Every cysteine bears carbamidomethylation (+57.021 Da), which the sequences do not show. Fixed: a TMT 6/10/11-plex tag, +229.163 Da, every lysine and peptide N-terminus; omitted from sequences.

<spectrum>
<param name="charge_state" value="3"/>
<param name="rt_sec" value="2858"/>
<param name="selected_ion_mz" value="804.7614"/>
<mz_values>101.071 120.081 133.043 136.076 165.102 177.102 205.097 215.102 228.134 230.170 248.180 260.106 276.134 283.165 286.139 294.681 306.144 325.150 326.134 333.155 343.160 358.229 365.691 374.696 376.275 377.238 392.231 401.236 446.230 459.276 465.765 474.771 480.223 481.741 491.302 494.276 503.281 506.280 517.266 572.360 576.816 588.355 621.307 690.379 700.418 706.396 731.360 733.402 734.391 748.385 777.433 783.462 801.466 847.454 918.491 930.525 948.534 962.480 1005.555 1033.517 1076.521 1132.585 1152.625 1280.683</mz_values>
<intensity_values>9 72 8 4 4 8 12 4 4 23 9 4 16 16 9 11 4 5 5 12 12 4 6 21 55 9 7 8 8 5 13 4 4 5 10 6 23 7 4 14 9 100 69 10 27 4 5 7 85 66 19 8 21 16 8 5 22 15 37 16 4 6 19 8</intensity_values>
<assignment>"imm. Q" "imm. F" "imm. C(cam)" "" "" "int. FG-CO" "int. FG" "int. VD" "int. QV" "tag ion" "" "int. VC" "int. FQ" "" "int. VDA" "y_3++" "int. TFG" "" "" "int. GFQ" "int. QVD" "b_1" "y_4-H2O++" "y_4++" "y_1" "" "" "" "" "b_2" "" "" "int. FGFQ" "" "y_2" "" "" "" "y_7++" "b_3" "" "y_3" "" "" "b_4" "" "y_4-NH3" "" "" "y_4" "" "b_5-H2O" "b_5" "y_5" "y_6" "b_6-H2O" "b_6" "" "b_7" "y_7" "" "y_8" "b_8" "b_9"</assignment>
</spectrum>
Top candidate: QTLQTFGFQVDAVCPDK
ID confidence: very high, 99%
Other possibilities: n/a
PTMs: only the fixed ones | Calculated monoisotopic mass: 2411.2561 Da | Precursor error: +2.6 ppm | Explained intensity: 66% | Residues whose order the peaks leave open: none

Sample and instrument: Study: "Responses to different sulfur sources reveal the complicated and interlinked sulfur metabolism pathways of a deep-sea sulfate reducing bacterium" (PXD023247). Organism of origin: Oceanidesulfovibrio marinus. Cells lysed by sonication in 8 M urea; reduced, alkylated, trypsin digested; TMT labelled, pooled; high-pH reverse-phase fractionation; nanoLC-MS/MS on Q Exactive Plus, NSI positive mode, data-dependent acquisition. Sample details: run type: fraction series; strain: CS1; material: cells. The peptides result from digestion with trypsin. These are HCD spectra acquired on Q Exactive Plus.